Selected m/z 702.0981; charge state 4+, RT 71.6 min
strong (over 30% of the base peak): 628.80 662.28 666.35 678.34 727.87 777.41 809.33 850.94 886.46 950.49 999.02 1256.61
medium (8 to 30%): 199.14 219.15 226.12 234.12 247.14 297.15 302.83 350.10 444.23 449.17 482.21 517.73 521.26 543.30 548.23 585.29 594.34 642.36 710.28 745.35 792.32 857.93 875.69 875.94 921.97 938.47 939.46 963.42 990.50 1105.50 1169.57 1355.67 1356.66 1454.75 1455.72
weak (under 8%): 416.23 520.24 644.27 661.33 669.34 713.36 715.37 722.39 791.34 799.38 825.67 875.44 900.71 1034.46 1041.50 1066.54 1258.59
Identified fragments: y13++ at 727.87, y19++ at 999.02, y14++ at 777.41, y12++ at 678.34, y18++ at 950.49, y15++ at 850.94, y19+++ at 666.35, y11++ at 628.80, y16++ at 886.46, y11 at 1256.61, b6 at 662.28, y8 at 938.47, internal-PGA at 226.12, b11 at 1105.50, b4 at 449.17, y12 at 1355.67, y10 at 1169.57, internal-PGAA at 297.15, internal-PGAAF at 444.23, b5 at 548.23, internal-FV-CO at 219.15, internal-PGAAFV at 543.30, y13 at 1454.75, internal-SM[Oxidation]D at 350.10, y5 at 594.34, b9 at 963.42, internal-FV at 247.14, b7-NH3 at 792.32, y17++ at 921.97, internal-VV at 199.14, y10++ at 585.29, b7-CH4SO at 745.35, y19-NH3++ at 990.50, y20+++ at 715.37, b10 at 1034.46, y6 at 722.39, b7-H2O at 791.34, b11-CH4SO at 1041.50, a5 at 520.24, y12-H2O++ at 669.34, b6-H2O at 644.27
Interpretation: VSM[Oxidation]DVNFPGAAFVVVSCKESQSGFRK
Estimated confidence: near certain, 99%
Other candidates: n/a
Calculated mass: 2804.3626 Da
Precursor neutral mass: 2804.363 Da
Order not fixed by the main ion series: V1-D4, C17-K18, E19-S20, S22-K26

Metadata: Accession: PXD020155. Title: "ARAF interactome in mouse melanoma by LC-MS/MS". The sample derives from Mus musculus. Conditions of this sample: strain: NRAS-mutated mouse melanoma cells; material: cultured melanoma cells; medium: HAM F-12 with 10% fetal bovine serum; extract: anti-ARAF immunoprecipitation, on-bead tryptic digest. Protease: trypsin. How were the spectra acquired? On Q Exactive HF-X, using HCD.